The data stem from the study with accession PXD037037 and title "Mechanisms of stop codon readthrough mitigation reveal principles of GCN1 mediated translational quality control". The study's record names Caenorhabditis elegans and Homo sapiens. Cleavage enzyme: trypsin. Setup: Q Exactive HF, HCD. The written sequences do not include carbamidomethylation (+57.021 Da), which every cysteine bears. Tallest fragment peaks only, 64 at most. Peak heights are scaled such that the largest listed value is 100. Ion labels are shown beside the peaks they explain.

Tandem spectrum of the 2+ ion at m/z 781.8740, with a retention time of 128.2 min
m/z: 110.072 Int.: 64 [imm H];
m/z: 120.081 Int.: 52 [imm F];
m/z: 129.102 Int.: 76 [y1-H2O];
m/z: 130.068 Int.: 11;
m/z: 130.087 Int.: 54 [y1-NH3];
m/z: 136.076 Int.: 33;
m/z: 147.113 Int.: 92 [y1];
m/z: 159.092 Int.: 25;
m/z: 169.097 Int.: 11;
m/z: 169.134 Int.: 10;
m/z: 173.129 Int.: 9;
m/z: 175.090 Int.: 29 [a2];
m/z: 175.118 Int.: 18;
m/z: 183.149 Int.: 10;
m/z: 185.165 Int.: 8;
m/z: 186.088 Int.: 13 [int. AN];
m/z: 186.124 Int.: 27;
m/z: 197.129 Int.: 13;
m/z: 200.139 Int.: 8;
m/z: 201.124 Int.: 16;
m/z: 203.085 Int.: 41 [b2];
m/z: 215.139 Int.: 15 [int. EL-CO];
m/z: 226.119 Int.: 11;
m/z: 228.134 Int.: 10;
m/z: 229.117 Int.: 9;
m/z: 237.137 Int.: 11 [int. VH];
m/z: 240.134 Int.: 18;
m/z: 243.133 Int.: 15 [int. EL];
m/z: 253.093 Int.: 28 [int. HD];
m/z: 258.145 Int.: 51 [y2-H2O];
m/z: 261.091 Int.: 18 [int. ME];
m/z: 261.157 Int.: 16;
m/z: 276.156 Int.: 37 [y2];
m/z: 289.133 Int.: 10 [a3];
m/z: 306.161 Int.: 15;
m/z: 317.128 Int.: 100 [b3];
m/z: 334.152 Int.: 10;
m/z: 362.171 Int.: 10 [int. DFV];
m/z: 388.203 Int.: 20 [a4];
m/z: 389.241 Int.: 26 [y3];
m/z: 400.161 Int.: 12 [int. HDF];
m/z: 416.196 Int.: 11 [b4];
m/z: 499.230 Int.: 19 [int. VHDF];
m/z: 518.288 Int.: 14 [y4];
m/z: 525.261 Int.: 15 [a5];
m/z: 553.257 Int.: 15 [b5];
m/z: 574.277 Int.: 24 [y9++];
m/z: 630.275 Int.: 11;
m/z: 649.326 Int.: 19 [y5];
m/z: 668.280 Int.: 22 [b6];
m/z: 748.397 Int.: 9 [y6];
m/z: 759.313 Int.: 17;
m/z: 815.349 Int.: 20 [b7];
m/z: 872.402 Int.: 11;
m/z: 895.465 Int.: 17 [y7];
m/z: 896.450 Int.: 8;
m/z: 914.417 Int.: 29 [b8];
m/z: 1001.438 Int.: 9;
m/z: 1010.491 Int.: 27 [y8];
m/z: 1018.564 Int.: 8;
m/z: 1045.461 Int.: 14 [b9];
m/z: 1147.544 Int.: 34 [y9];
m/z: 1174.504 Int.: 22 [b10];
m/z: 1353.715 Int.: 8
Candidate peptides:
1. MANVHDFVMELEK (prob. 99%)
Modifications: none; Calculated monoisotopic mass: 1561.7269 Da; Backbone bonds with an ion: 11 of 12; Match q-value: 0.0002; From protein: ABC-type antigen peptide transporter (haf-2, O02086); Position in protein: 640-652; Taxon: Caenorhabditis elegans; Stretches of unproven order: M1-A2